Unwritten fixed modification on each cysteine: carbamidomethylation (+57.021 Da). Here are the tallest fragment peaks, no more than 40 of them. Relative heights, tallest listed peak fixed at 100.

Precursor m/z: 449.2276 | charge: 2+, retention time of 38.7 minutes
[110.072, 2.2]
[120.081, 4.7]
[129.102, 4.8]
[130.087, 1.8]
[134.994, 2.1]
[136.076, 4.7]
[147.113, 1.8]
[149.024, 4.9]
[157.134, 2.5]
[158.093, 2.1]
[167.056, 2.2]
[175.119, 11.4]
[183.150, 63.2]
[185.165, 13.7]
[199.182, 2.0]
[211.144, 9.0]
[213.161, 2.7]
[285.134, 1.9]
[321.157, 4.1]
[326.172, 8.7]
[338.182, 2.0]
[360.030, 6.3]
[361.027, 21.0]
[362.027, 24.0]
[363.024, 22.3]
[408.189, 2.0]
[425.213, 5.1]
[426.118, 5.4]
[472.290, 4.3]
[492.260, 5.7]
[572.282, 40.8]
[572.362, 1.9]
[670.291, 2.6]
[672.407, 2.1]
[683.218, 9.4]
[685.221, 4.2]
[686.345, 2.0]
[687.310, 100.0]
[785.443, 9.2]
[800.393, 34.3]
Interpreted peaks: y(1) (175.119), y(2) (338.182), y(3) (425.213), y(4) (572.282), y(5) (687.310), y(6) (800.393), b(2) (211.144), b(3) (326.172), y(1)-NH3 (158.093), y(2)-NH3 (321.157), y(3)-NH3 (408.189), a(2) (183.150), imm(F) (120.081), imm(Y) (136.076)
Likeliest peptide: PIDFSYR (99%)
Cleavages seen: 6 of 6 | Precursor neutral mass: 896.441 Da | Order not shown by the fragments: none

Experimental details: Species: Homo sapiens. Fragmentation was carried out by HCD.